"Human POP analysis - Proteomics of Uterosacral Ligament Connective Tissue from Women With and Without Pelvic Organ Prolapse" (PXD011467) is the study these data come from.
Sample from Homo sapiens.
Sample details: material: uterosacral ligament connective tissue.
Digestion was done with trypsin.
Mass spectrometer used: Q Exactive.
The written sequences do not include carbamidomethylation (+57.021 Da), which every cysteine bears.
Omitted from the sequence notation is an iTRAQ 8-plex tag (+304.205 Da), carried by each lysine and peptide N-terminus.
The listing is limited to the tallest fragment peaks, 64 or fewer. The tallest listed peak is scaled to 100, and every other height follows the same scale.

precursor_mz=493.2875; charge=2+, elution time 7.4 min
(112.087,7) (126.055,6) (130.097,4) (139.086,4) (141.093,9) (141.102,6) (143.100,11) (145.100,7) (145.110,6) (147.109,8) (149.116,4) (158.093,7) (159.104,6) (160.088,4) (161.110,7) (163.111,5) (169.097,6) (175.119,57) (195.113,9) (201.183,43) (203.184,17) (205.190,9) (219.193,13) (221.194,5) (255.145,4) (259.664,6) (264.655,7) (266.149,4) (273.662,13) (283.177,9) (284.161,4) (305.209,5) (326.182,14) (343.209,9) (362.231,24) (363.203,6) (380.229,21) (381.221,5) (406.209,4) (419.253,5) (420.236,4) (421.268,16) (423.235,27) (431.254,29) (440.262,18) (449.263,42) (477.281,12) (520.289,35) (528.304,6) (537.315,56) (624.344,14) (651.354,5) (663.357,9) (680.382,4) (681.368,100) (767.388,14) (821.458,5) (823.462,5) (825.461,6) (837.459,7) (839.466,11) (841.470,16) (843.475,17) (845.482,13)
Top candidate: GSPPPAR
Posterior probability: 0.98
Elemental formula: C36[13C]7H72N13[15N]O12; Monoisotopic mass: 984.5659 Da; Precursor mass error: -5.6 ppm; Matched intensity: 45%; Measured neutral mass: 984.560 Da
Marked peaks:
| m/z | ion |
|---|---|
| 112.087 | imm(R-NH3) |
| 141.102 | int PA-CO |
| 158.093 | y1-NH3 |
| 169.097 | int PA |
| 175.119 | y1 |
| 195.113 | int PP |
| 266.149 | int PPA |
| 326.182 | y3-NH3 |
| 343.209 | y3 |
| 362.231 | b1 |
| 363.203 | int PPPA |
| 421.268 | a2 |
| 423.235 | y4-NH3 |
| 431.254 | b2-H2O |
| 440.262 | y4 |
| 449.263 | b2 |
| 520.289 | y5-NH3 |
| 528.304 | b3-H2O |
| 537.315 | y5 |
| 624.344 | y6 |